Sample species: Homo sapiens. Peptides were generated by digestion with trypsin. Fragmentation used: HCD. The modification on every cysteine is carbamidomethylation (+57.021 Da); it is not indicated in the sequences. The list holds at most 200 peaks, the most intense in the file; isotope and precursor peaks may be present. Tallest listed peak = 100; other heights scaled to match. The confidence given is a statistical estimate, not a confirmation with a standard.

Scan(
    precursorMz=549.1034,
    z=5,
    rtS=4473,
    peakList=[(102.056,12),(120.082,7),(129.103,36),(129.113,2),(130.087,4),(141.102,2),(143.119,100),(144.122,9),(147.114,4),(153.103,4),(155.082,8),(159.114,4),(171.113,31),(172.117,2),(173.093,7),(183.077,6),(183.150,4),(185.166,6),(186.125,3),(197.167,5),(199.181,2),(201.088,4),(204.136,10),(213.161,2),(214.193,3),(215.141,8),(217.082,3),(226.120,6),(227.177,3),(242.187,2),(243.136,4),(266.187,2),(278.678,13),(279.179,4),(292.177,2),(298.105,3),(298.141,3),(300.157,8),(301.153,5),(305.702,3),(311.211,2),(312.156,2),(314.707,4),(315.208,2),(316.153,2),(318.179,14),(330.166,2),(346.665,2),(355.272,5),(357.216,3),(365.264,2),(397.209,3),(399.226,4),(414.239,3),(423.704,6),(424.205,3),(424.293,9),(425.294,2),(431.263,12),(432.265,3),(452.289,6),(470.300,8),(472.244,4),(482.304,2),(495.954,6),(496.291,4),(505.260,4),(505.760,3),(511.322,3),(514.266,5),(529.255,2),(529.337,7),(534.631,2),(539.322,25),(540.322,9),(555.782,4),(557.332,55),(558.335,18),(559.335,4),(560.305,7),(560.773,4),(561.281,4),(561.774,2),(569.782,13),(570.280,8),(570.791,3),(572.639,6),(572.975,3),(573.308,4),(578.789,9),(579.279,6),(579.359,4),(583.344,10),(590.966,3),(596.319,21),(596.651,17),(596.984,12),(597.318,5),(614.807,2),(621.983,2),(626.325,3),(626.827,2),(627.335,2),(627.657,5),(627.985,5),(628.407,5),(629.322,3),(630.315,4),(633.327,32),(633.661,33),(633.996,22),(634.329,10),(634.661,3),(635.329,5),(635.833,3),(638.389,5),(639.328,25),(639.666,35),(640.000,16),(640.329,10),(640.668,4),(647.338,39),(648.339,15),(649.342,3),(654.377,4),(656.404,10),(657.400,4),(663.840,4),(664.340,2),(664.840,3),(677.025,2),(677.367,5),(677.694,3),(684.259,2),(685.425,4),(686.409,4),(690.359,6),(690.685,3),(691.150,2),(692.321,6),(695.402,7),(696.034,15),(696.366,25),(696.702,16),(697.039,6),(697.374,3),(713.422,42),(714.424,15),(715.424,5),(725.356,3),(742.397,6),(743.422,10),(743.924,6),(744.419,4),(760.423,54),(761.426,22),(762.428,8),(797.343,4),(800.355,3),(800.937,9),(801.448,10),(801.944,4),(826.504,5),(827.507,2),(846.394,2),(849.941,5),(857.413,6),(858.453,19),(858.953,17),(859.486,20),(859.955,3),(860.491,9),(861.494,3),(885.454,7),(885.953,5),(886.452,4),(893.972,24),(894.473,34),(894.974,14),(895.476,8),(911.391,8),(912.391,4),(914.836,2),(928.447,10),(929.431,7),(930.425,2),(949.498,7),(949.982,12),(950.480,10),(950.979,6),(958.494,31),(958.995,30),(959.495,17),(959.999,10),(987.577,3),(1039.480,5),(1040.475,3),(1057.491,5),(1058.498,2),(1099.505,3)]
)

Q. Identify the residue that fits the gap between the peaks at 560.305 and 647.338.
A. Gap of 87.033 observed, consistent with residue mass 87.032 for serine (S).

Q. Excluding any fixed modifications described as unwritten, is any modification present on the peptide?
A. None to report.

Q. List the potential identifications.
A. KILDSVGIEADDDRLNKVISELNGK - 99%

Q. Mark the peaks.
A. 143.119 -> int. GI-CO; 557.332 -> b5; 760.423 -> y7; 713.422 -> b7; 647.338 -> y6; 129.103 -> y1-H2O; 639.666 -> y17^3 M+1; 894.473 -> y16^2 M+1; 958.494 -> y17^2; 171.113 -> int. GI; 958.995 -> y17^2 M+1; 639.328 -> y17^3; 696.366 -> y19^3 M+1; 539.322 -> b5-H2O; 893.972 -> y16^2; 761.426 -> y7 M+1; 596.319 -> y16^3; 859.486 -> y8; 858.453 -> y15^2; 558.335 -> b5 M+1; 959.495 -> y17^2 M+2; 858.953 -> y15^2 M+1; 596.651 -> y16^3 M+1; 640.000 -> y17^3 M+2; 696.702 -> y19^3 M+2; 648.339 -> y6 M+1; 696.034 -> y19^3; 714.424 -> b7 M+1; 894.974 -> y16^2 M+2; 318.179 -> y3; 596.984 -> y16^3 M+2; 102.056 -> immonium E; 431.263 -> y4; 949.982 -> y17-NH3^2; 950.480 -> y17-NH3^2 M+1; 743.422 -> y13^2; 959.999 -> y17^2 M+3; 640.329 -> y17^3 M+3; 204.136 -> y2; 656.404 -> b6; 800.937 -> y14^2; 860.491 -> y8 M+1; 540.322 -> b5-H2O M+1; 144.122 -> int. GI-CO M+1; 215.141 -> int. IE-CO; 300.157 -> int. GIE; 470.300 -> b4; 895.476 -> y16^2 M+3; 762.428 -> y7 M+2; 560.305 -> y5; 529.337 -> a5; 173.093 -> int. EA-CO; 949.498 -> y17-H2O^2; 885.454 -> y16-NH3^2; 185.166 -> int. VI-CO; 572.639 -> y15^3; 743.924 -> y13^2 M+1; 697.039 -> y19^3 M+3; 183.077 -> int. EA-H2O; 452.289 -> b4-H2O; 950.979 -> y17-NH3^2 M+2; 495.954 -> y13^3; 826.504 -> b8; 885.953 -> y16-NH3^2 M+1; 355.272 -> b3; 849.941 -> y15-NH3^2; 628.407 -> a6; 597.318 -> y16^3 M+3; 301.153 -> y3-NH3; 638.389 -> b6-H2O; 715.424 -> b7 M+2; 685.425 -> a7; 573.308 -> y15^3 M+2; 243.136 -> int. IE; 886.452 -> y16-NH3^2 M+2; 201.088 -> int. EA; 496.291 -> y13^3 M+1; 630.315 -> y6-NH3; 130.087 -> y1-NH3; 147.114 -> y1; 559.335 -> b5 M+2; 744.419 -> y13^2 M+2; 399.226 -> int. VGIE; 357.216 -> b7^2; 214.193 -> a2; 227.177 -> int. IL; 217.082 -> int. SE; 572.975 -> y15^3 M+1; 432.265 -> y4 M+1; 649.342 -> y6 M+2; 861.494 -> y8 M+2; 987.577 -> y9; 186.125 -> y2-H2O; 414.239 -> y4-NH3; 298.141 -> int. LDS-H2O; 629.322 -> y6-H2O; 242.187 -> b2; 213.161 -> int. VI; 312.156 -> int. ISE-H2O; 330.166 -> int. ISE; 316.153 -> int. LDS; 172.117 -> int. GI M+1; 677.025 -> y18^3; 827.507 -> b8 M+1; 129.113 -> immonium R; 199.181 -> int. IL-CO

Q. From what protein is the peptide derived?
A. Large ribosomal subunit protein P2 (RPLP2, P05387), residues 25 to 49.

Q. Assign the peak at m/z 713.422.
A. m/z 713.422: b7, the first 7 residues (KILDSVG), charge 1+.

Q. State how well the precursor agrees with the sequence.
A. That is an error of +7.3 ppm, since the calculated m/z is 549.0994.